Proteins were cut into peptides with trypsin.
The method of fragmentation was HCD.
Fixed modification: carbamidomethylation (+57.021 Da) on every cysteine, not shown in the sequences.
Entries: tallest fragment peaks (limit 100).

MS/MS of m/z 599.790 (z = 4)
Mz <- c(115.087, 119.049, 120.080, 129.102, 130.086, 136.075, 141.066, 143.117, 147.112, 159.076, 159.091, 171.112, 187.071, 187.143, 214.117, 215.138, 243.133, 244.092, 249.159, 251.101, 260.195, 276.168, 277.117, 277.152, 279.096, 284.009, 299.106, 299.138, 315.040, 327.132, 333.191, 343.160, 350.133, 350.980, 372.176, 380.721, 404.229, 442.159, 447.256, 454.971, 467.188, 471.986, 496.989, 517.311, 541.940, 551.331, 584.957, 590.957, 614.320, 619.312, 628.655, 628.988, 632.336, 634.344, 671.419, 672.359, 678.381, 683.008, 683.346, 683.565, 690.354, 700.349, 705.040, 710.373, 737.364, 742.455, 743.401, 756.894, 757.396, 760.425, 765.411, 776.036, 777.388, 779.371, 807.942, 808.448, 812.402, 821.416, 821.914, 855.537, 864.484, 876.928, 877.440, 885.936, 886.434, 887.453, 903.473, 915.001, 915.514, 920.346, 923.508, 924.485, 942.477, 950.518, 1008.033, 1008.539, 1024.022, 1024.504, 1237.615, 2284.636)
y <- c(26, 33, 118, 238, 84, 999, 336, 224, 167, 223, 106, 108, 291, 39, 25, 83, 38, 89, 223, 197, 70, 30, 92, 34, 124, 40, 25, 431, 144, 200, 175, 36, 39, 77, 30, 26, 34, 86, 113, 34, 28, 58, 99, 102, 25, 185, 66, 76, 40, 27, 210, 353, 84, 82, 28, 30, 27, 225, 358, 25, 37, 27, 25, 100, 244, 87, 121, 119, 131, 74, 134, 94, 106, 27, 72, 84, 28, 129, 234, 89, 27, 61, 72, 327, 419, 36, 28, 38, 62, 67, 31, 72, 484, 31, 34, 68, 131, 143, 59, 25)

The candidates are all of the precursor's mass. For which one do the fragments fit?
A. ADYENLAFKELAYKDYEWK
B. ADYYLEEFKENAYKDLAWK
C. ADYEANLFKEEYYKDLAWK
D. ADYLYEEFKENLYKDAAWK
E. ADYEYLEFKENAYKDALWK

ADYYLEEFKENAYKDLAWK, option B. Per candidate, the matched b and y ions number 9 for A, 20 for B, 13 for C, 14 for D and 16 for E.

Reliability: 0.99
Peak annotations: imm(F) 120.080 | y1-H2O+ 129.102 | y1-NH3+ 130.086 | imm(Y) 136.075 | y1+ 147.112 | a2+ 159.076 | imm(W) 159.091 | b2+ 187.071 | internal-LE-CO 215.138 | internal-LE 243.133 | internal-EN 244.092 | internal-YL-CO 249.159 | internal-DY-CO 251.101 | internal-FK 276.168 | internal-EF 277.117 | internal-YL 277.152 | internal-DY 279.096 | internal-YY-CO 299.138 | internal-YY 327.132 | y2+ 333.191 | b3+ 350.133 | internal-LEE 372.176 | y6++ 380.721 | y3+ 404.229 | internal-DYY 442.159 | y4+ 517.311 | y14+++ 590.957 | y5-H2O+ 614.320 | y10++ 619.312 | y15+++ 628.655 | y15+++ 13C 628.988 | y5+ 632.336 | y16+++ 683.008 | y16+++ 13C 683.346 | y17+++ 737.364 | y6-NH3+ 743.401 | y12++ 756.894 | y12++ 13C 757.396 | y6+ 760.425 | y13-H2O++ 812.402 | y13++ 821.416 | y13++ 13C 821.914 | y14-H2O++ 876.928 | y14++ 885.936 | y14++ 13C 886.434 | y15++ 942.477 | y16++ 1024.022 | y10+ 1237.615